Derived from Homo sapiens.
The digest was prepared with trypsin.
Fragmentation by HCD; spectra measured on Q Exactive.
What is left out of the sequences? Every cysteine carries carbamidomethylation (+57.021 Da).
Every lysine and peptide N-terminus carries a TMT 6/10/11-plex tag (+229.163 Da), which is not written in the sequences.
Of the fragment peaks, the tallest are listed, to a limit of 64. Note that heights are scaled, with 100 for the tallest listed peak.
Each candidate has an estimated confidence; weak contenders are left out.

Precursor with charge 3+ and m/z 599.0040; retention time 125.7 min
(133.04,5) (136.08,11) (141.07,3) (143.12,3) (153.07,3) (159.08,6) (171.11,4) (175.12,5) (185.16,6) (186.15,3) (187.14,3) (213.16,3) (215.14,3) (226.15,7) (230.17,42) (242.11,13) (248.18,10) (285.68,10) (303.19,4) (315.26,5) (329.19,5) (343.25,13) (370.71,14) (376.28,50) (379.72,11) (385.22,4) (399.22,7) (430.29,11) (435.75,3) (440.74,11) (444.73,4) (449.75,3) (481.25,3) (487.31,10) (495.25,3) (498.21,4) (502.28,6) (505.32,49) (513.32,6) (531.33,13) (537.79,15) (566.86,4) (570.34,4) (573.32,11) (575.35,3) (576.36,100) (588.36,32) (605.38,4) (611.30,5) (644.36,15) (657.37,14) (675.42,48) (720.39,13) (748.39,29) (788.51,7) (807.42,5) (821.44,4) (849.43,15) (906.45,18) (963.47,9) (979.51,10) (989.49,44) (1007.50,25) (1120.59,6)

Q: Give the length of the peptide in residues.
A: Residues: 13.

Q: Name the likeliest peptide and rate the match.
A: LSTGCTGTLVAEK
Confidence: 99%

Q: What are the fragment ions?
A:
376.28  y1 +K
505.32  y2 +E
576.36  y3 +A
675.42  y4 +V
788.51  y5 +L
343.25  b1 +L
430.29  b2 +S
531.33  b3 +T
588.36  b4 +G
748.39  b5 +C
849.43  b6 +T
906.45  b7 +G
1007.50  b8 +T
1120.59  b9 +L
487.31  y2-H2O
513.32  b3-H2O
570.34  b4-H2O
989.49  b8-H2O
315.26  a1
720.39  a5
821.44  a6
979.51  a8
141.07  internal TG-H2O
143.12  internal VA-CO
159.08  internal TG
171.11  internal VA
185.16  internal LV-CO
187.14  internal TL-CO
213.16  internal LV
215.14  internal TL
133.04  imm C(cam)
230.17  tag ion